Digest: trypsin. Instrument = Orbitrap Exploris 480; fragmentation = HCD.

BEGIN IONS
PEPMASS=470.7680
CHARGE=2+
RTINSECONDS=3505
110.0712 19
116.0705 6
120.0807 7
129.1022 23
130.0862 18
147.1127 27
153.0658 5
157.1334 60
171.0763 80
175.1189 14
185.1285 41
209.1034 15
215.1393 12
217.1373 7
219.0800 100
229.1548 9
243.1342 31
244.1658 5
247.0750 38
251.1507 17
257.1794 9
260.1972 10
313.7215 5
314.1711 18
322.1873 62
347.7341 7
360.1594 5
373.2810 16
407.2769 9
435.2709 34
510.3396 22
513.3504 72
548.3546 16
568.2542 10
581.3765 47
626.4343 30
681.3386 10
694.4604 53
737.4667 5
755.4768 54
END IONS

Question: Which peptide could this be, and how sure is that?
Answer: DMLAHLLK
Chance of being right: 0.99
Also possible: none close

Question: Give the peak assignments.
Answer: 147.1127 (y1 +K), 260.1972 (y2 +L), 373.2810 (y3 +L), 510.3396 (y4 +H), 581.3765 (y5 +A), 694.4604 (y6 +L), 347.7341 (y6^2+), 247.0750 (b2 +DM), 360.1594 (b3 +L), 568.2542 (b5 +AH), 681.3386 (b6 +L), 129.1022 (y1-18), 130.0862 (y1-17), 219.0800 (a2), 322.1873 (internal LAH), 435.2709 (internal LAHL), 110.0712 (imm H)

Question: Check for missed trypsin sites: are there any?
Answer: No missed sites.